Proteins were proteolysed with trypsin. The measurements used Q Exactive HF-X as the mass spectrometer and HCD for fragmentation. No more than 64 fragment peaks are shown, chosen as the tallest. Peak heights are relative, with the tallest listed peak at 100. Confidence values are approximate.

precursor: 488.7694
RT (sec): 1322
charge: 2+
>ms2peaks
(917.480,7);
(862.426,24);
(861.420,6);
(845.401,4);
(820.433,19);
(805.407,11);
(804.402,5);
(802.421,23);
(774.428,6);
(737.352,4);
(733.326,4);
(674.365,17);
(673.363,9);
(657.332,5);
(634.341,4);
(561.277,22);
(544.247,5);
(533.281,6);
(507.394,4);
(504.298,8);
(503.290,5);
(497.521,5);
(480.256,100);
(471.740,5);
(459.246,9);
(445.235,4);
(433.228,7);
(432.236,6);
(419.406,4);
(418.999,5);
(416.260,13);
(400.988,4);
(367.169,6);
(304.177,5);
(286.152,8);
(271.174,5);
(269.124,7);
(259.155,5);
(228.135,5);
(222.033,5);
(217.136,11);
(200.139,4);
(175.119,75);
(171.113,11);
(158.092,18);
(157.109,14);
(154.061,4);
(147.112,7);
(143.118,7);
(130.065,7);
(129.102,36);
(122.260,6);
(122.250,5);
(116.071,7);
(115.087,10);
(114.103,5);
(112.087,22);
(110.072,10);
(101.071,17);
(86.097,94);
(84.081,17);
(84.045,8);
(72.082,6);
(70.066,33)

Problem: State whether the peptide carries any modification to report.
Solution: No modifications to list.

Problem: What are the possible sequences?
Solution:
#1 RFQELQR - 99%

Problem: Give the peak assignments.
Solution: y1 at 175.12, y3 at 416.26, y5 at 673.36, y6 at 820.43, b2 at 304.18, b3 at 432.24, b4 at 561.28, b5 at 674.37, b6 at 802.42, y1-H2O at 157.11, y1-NH3 at 158.09, y2-NH3 at 286.15, b4-NH3 at 544.25, b5-NH3 at 657.33, a4 at 533.28, a6 at 774.43, precursor-NH3++ at 480.26, E-H2O immonium at 84.05, L/I immonium at 86.10, Q immonium at 101.07, R-NH3 immonium at 112.09

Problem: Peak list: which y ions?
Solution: y1, y3, y5 and y6.

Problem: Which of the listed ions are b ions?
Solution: b2, b3, b4, b5 and b6.